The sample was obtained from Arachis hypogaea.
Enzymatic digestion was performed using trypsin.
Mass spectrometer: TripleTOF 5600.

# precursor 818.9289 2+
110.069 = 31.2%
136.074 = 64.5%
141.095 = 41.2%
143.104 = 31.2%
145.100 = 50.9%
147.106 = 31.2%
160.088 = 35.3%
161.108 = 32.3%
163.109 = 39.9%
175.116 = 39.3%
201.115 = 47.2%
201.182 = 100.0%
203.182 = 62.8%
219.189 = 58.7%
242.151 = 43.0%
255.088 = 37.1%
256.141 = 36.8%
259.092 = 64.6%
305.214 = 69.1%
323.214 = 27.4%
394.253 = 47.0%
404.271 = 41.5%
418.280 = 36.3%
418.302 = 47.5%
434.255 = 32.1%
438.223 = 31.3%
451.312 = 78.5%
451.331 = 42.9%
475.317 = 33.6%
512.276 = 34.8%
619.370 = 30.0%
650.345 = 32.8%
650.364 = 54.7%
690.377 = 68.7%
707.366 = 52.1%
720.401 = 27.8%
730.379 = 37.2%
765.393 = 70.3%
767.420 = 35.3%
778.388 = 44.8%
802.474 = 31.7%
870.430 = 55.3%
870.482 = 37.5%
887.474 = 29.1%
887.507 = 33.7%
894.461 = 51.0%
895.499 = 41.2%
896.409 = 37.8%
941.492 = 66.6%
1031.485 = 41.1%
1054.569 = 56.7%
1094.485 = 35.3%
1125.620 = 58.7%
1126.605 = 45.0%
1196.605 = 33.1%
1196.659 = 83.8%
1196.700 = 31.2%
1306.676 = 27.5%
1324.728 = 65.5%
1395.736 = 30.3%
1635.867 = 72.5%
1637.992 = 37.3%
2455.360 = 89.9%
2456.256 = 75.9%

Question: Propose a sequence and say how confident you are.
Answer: AAVAQAALAYQLYQR
Assignment confidence: 99%

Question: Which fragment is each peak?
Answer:
136.074 → Y immonium
175.116 → y1
242.151 → b3
512.276 → b6
870.430 → y6
941.492 → y7
1054.569 → y8
1125.620 → y9
1196.659 → y10
1395.736 → y12

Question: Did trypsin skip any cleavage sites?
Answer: No missed cleavages.

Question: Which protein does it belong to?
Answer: Uncharacterized protein (Ahy_A04g017076, A0A445D9V9), residues 296 to 310.